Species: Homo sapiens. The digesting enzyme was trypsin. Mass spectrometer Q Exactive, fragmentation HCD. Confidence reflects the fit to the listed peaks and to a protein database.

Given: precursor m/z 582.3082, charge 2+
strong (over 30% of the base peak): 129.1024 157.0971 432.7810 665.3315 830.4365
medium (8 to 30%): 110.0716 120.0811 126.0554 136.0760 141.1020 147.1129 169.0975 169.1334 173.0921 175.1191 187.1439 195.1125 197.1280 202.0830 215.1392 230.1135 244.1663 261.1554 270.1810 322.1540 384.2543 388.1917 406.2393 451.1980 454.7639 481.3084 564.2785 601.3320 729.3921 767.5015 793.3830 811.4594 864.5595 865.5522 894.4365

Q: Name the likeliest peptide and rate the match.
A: GVLTQTLEM[Oxidation]R (99%)

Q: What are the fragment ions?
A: [(175.1191, "y1"), (322.1540, "y2"), (451.1980, "y3"), (564.2785, "y4"), (665.3315, "y5"), (793.3830, "y6"), (894.4365, "y7"), (157.0971, "b2"), (270.1810, "b3"), (601.3320, "y5-CH4SO"), (729.3921, "y6-CH4SO"), (388.1917, "y6-H2O++"), (830.4365, "y7-CH4SO"), (129.1024, "a2")]

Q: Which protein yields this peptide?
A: DNA topoisomerase 2-binding protein 1 (TOPBP1, Q92547), residues 1059 to 1068.

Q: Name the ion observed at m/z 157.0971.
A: m/z 157.0971 represents b2, namely the first 2 residues (GV), charge 1+.

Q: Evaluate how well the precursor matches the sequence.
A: Calc. m/z 582.3081, error +0.2 ppm.

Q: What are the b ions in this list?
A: b2 and b3.